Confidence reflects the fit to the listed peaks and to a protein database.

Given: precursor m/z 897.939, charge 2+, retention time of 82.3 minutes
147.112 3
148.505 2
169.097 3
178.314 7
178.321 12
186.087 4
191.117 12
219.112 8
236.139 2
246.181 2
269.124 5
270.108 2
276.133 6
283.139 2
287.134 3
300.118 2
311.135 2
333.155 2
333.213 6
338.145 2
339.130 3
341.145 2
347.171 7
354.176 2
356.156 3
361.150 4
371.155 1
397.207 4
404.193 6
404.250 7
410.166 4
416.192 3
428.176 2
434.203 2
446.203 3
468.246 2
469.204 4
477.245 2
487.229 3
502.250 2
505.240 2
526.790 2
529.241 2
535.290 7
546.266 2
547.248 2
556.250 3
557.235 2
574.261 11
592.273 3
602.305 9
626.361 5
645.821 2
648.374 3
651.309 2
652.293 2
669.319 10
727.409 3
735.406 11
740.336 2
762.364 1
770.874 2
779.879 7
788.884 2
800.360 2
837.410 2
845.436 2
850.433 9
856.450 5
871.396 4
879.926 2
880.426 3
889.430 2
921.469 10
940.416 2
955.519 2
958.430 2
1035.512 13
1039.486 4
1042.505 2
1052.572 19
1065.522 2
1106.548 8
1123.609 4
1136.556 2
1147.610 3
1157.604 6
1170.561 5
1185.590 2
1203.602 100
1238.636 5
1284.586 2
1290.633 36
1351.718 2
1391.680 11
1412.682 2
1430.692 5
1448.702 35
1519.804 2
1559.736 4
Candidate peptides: {"AFQGTSPANADSLMASVK": "50%", "AFQGTSPANADSIMASVK": "50%"}
The I/L forms fit the peaks equally well.
Measured neutral mass: 1793.863 Da
Fragment matches for the leading candidate:
147.112: y1
246.181: y2
333.213: y3
404.250: y4
535.290: y5
648.374: y6
735.406: y7
850.433: y8
921.469: y9
1035.512: y10
1106.548: y11
1203.602: y12
602.305: y12^2+
1290.633: y13
645.821: y13^2+
1391.680: y14
1448.702: y15
788.884: y16^2+
219.112: b2
347.171: b3
404.193: b4
505.240: b5
592.273: b6
1185.590: y12-H2O
1430.692: y15-H2O
1559.736: y16-NH3
779.879: y16-H2O^2+
487.229: b5-H2O
574.261: b6-H2O
191.117: a2
477.245: a5
889.430: precursor-NH3^2+
169.097: PA internal
186.087: QG internal
269.124: QGT-H2O internal
276.133: FQ internal
283.139: PAN internal
287.134: QGT internal
333.155: FQG internal
354.176: PANA internal
434.203: FQGT internal
469.204: PANAD internal
Apparently also in the isolation window: SETALPKDEAQPALDAPVETPVSAPR, 3+, precursor 897.13. Ions: b5 502.250, y6 626.361, y7 727.409, y8 856.450, y9 955.519, b10 1042.505, y10 1052.572, y11 1123.609, b11 1170.561, y12 1238.636, y13 1351.718, y15 1519.804

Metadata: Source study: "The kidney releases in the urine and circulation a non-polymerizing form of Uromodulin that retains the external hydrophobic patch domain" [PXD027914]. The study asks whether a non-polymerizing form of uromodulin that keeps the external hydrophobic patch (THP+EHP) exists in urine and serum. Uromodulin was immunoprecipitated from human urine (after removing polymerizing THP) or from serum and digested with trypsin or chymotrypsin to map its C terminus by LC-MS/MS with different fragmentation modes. Experimental condition: organism: Homo sapiens; method: Orbitrap Fusion Lumos, trypsin digest, EThcD. Digested with trypsin. The data were collected using HCD fragmentation.